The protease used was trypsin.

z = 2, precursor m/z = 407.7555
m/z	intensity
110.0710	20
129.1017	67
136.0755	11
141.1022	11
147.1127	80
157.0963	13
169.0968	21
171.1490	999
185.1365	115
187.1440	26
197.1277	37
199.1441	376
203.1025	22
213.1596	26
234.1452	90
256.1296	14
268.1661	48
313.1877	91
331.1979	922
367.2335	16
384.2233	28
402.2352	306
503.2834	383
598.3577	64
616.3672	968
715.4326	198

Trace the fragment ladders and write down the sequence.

Precursor neutral mass is 813.496 Da (m/z 407.7555, charge state 2+).

y ladder (C-terminus first), start = water + proton (19.018):
y1 147.1127: +128.0949 = K
y2 234.1452: +87.0325 = S
y3 331.1979: +97.0527 = P
y4 402.2352: +71.0373 = A
y5 503.2834: +101.0482 = T
y6 616.3672: +113.0838 = L/I
y7 715.4326: +99.0654 = V
From: last y ion; to: whole peptide (MH+); difference: 99.07 = V

VVITAPSK matches; calculated mass 813.496 Da. Telling L from I takes more than these masses.

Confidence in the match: 99%
Assigned peaks: 129.10 (y(1)-H2O+); 141.10 (int. AP-CO); 147.11 (y(1)+); 169.10 (int. AP); 171.15 (a(2)+); 199.14 (b(2)+); 213.16 (int. VI); 234.15 (y(2)+); 256.13 (int. APS); 313.19 (y(3)-H2O+); 331.20 (y(3)+); 384.22 (y(4)-H2O+); 402.24 (y(4)+); 503.28 (y(5)+); 598.36 (y(6)-H2O+); 616.37 (y(6)+); 715.43 (y(7)+)